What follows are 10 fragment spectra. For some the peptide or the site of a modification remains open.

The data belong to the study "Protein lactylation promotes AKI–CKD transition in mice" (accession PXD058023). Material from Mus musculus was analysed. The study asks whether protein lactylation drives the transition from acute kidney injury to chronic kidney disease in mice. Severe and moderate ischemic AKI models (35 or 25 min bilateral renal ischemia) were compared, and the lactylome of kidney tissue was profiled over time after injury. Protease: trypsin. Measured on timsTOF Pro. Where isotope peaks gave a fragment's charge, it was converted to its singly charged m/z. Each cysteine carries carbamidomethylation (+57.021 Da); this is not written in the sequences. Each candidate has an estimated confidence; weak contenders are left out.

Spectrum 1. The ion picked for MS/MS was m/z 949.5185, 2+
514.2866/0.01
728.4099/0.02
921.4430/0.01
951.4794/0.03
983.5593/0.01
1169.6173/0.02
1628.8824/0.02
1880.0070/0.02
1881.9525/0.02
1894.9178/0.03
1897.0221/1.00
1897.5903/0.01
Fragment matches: 983.5593 -> y9, 1169.6173 -> y11 +GE, 514.2866 -> b5, 728.4099 -> b6 +K[hydroxyisobutyryl], 1897.0221 -> prec
Proposed sequence: AISLEK[hydroxyisobutyryl]GEGLVLEHSTK picked at isotope +1 [0.40]

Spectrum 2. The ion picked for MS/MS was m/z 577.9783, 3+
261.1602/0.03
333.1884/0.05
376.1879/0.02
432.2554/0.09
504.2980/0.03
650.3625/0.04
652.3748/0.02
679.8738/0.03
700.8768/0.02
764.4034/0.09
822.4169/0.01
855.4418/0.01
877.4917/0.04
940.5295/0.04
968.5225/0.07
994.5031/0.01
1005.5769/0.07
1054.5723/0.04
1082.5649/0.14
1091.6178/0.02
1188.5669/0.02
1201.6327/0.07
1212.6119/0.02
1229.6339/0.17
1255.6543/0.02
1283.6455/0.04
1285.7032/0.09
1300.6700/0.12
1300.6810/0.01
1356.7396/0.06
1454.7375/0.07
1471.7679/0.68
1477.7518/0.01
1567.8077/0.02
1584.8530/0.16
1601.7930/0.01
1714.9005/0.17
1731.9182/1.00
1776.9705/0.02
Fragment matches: 333.1884 -> y3 +ASR, 432.2554 -> y4 +V, 650.3625 -> y6 +FA, 764.4034 -> y7 +N, 877.4917 -> y8 +L, 1091.6178 -> y9 +K[hydroxyisobutyryl], 1285.7032 -> y11 +GH, 1356.7396 -> y12 +A, 1471.7679 -> y13 +D, 1584.8530 -> y14 +L, 261.1602 -> b2 +FL, 376.1879 -> b3 +D, 855.4418 -> b7, 968.5225 -> b8 +L, 1082.5649 -> b9 +N, 1229.6339 -> b10 +F, 1300.6700 -> b11 +A, 1454.7375 -> y13-17, 1212.6119 -> b10-17, 1283.6455 -> b11-17, 940.5295 -> a8, 1054.5723 -> a9, 1201.6327 -> a10, 1731.9182 -> prec
Proposed sequence: FLDAGHK[hydroxyisobutyryl]LNFAVASR [0.90]
Calculated mass: 1730.9104 Da; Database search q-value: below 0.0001

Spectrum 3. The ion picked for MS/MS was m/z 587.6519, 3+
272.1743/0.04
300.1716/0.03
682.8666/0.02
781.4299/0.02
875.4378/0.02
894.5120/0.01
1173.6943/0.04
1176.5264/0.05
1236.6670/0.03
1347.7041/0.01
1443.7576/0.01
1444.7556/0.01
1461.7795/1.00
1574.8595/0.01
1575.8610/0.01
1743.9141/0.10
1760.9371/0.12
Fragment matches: 781.4299 -> y6, 894.5120 -> y7 +L, 1236.6670 -> y10 +NDL, 682.8666 -> y11^2 +Q, 1461.7795 -> y12 +P, 1574.8595 -> y13 +L, 300.1716 -> b2 +WL, 1347.7041 -> y11-17, 1443.7576 -> y12-18, 1444.7556 -> y12-17, 272.1743 -> a2, 1760.9371 -> prec, 1575.8610 -> y13 M+1
Proposed sequence: WLPQNDLLGHPK[hydroxyisobutyryl]TR [0.35]

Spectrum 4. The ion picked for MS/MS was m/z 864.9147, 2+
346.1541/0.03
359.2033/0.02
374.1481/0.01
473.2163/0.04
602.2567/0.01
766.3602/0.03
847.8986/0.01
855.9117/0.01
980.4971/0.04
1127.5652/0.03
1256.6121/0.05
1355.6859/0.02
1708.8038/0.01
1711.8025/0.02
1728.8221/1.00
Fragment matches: 766.3602 -> y6, 980.4971 -> y7 +K[hydroxyisobutyryl], 1127.5652 -> y8 +F, 1256.6121 -> y9 +E, 1355.6859 -> y10 +V, 374.1481 -> b4, 473.2163 -> b5 +V, 602.2567 -> b6 +E, 346.1541 -> a4, 855.9117 -> prec-18^2, 1728.8221 -> prec
Proposed sequence: GCGVVEFK[hydroxyisobutyryl]DEEFVK [0.40]

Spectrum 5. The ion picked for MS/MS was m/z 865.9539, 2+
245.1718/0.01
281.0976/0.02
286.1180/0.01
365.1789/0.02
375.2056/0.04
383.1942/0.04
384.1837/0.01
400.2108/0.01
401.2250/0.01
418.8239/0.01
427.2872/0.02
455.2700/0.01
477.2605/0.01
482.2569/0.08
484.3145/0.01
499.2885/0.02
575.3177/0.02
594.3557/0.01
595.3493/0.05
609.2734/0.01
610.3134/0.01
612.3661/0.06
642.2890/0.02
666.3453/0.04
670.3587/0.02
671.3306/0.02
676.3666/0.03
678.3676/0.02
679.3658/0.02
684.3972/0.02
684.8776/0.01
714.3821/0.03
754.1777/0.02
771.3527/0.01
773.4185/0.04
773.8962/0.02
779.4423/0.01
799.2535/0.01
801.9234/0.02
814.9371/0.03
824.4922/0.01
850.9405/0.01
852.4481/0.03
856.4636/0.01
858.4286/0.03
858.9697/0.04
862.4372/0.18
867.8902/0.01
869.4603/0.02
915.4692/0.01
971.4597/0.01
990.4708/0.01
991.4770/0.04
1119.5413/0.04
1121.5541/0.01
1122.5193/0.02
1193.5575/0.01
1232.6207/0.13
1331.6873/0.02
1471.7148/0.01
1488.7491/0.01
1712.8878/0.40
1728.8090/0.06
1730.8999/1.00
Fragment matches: 375.2056 -> y3 +MPK, 575.3177 -> y5 +VT, 676.3666 -> y6 +T, 862.4372 -> y8 +GE, 991.4770 -> y9 +E, 1119.5413 -> y10 +Q, 1232.6207 -> y11 +L, 1331.6873 -> y12 +V, 666.3453 -> y12^2, 773.4185 -> y13^2 +K[hydroxyisobutyryl], 801.9234 -> y14^2 +G, 499.2885 -> b4, 612.3661 -> b5 +L, 869.4603 -> b7 +QE, 383.1942 -> b3-17, 482.2569 -> b4-17, 594.3557 -> b5-18, 595.3493 -> b5-17, 852.4481 -> b7-17, 1730.8999 -> prec, 484.3145 -> GK[hydroxyisobutyryl]VL internal
Proposed sequence: QGK[hydroxyisobutyryl]VLQEGETVTMPK [0.90]
Calculated mass: 1729.8920 Da; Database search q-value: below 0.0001

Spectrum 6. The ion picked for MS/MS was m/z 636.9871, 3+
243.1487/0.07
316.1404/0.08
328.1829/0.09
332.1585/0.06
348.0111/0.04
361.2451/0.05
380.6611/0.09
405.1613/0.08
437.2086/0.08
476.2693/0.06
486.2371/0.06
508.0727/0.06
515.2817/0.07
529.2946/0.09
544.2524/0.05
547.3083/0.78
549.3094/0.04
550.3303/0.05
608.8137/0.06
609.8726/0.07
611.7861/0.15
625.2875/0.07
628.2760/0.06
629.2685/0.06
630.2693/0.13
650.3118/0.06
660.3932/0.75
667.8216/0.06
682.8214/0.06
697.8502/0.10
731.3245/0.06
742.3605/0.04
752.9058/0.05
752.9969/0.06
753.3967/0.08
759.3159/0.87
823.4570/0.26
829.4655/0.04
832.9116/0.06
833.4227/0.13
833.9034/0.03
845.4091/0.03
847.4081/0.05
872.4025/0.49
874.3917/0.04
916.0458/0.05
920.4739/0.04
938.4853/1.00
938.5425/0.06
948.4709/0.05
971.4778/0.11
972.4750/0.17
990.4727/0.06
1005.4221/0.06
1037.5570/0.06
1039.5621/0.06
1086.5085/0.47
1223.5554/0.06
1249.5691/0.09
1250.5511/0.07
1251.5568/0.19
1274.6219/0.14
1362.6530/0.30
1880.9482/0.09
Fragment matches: 361.2451 -> y2 +K[hydroxyisobutyryl]K, 476.2693 -> y3 +D, 547.3083 -> y4 +A, 660.3932 -> y5 +I, 823.4570 -> y6 +Y, 938.4853 -> y7 +D, 1037.5570 -> y8 +V, 752.9058 -> y12^2, 832.9116 -> y13^2 +C, 405.1613 -> b3 +LMC, 630.2693 -> b5 +PQ, 759.3159 -> b6 +E, 872.4025 -> b7 +I, 971.4778 -> b8 +V, 1086.5085 -> b9 +D, 1249.5691 -> b10 +Y, 1362.6530 -> b11 +I, 529.2946 -> y4-18, 920.4739 -> y7-18, 731.3245 -> a6
Proposed sequence: LMCPQEIVDYIADK[hydroxyisobutyryl]K [0.90]
Calculated mass: 1907.9373 Da; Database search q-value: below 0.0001

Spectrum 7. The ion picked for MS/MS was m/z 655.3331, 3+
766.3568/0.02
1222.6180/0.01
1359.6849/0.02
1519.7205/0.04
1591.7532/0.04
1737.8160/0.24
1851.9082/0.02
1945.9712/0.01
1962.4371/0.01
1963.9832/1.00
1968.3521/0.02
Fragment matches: 766.3568 -> y6, 1222.6180 -> y9 +EK[hydroxyisobutyryl]L, 1359.6849 -> y10 +H, 1519.7205 -> y11 +C, 1737.8160 -> y13 +FA, 1963.9832 -> prec
Proposed sequence: LIFACHEK[hydroxyisobutyryl]LHENNPR [0.35]

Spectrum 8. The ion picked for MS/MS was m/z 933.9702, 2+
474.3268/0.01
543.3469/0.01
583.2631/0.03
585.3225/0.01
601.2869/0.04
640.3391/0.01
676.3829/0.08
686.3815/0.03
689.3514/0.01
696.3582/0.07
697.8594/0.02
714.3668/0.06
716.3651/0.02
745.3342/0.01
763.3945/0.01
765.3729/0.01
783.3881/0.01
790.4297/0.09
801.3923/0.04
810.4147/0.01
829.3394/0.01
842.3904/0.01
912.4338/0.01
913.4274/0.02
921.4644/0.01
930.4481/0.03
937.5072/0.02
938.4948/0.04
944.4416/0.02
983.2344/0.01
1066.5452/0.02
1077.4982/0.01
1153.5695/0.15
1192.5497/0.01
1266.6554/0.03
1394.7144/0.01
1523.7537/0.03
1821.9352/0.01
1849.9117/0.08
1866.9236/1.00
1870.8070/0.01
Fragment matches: 474.3268 -> y3 +LK[hydroxyisobutyryl]K, 676.3829 -> y5 +DS, 790.4297 -> y6 +N, 937.5072 -> y7 +F, 1066.5452 -> y8 +E, 1153.5695 -> y9 +S, 1266.6554 -> y10 +L, 1394.7144 -> y11 +Q, 697.8594 -> y11^2, 1523.7537 -> y12 +E, 601.2869 -> b5, 714.3668 -> b6 +L, 801.3923 -> b7 +S, 930.4481 -> b8 +E, 1077.4982 -> b9 +F, 543.3469 -> y4-18, 689.3514 -> y11-17^2, 810.4147 -> y13-17^2, 583.2631 -> b5-18, 696.3582 -> b6-18, 783.3881 -> b7-18, 912.4338 -> b8-18, 1866.9236 -> prec
Proposed sequence: ETLEQLSEFNDSLK[hydroxyisobutyryl]K [0.90]
Calculated mass: 1865.9258 Da; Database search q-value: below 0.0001

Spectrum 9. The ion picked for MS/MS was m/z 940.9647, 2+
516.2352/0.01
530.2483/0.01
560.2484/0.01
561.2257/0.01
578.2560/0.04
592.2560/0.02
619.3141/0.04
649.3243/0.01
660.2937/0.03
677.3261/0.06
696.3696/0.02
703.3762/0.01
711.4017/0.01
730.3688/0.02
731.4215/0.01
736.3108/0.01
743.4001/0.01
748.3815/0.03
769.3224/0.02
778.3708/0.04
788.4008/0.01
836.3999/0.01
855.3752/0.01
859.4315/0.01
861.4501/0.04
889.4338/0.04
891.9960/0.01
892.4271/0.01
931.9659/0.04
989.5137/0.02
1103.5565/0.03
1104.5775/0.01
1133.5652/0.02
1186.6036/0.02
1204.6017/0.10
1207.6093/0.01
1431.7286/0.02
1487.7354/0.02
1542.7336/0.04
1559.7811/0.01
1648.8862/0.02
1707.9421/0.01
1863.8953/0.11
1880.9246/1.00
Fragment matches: 748.3815 -> y5, 861.4501 -> y6 +L, 989.5137 -> y7 +Q, 1103.5565 -> y8 +N, 1204.6017 -> y9 +T, 1431.7286 -> y11 +QV, 1559.7811 -> y12 +Q, 578.2560 -> b5, 677.3261 -> b6 +V, 778.3708 -> b7 +T, 892.4271 -> b8 +N, 1133.5652 -> b10 +QL, 730.3688 -> y5-18, 1186.6036 -> y9-18, 560.2484 -> b5-18, 561.2257 -> b5-17, 660.2937 -> b6-17, 931.9659 -> prec-18^2, 1880.9246 -> prec
Proposed sequence: SSFQQVTNQLEEK[hydroxyisobutyryl]EK [0.85]
Calculated mass: 1879.9163 Da; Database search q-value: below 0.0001

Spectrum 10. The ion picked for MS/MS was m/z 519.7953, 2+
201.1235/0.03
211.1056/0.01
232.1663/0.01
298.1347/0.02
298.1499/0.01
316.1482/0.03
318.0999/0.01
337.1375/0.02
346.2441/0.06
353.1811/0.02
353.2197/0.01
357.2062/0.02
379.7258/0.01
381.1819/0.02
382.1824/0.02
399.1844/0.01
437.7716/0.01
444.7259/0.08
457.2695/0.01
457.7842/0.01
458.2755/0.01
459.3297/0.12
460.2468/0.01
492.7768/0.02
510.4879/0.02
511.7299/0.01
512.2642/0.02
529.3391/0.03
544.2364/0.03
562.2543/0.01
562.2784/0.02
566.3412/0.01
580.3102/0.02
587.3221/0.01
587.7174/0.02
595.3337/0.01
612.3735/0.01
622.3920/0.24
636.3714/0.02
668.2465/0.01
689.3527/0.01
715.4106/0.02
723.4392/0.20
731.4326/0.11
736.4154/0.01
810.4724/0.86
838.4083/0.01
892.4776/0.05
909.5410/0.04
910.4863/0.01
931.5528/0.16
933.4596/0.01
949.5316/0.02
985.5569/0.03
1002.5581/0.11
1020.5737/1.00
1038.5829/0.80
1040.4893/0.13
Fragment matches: 723.4392 -> y5, 810.4724 -> y6 +S, 909.5410 -> y7 +V, 316.1482 -> b3 +EVS, 892.4776 -> b7, 353.2197 -> y5-18^2, 211.1056 -> b2-18, 201.1235 -> a2, 1038.5829 -> prec
Proposed sequence: EVSKSK[hydroxyisobutyryl]FK [0.55]; alternatively EVSK[hydroxyisobutyryl]SKFK [0.30]
Positional isomers that this scan does not fully resolve.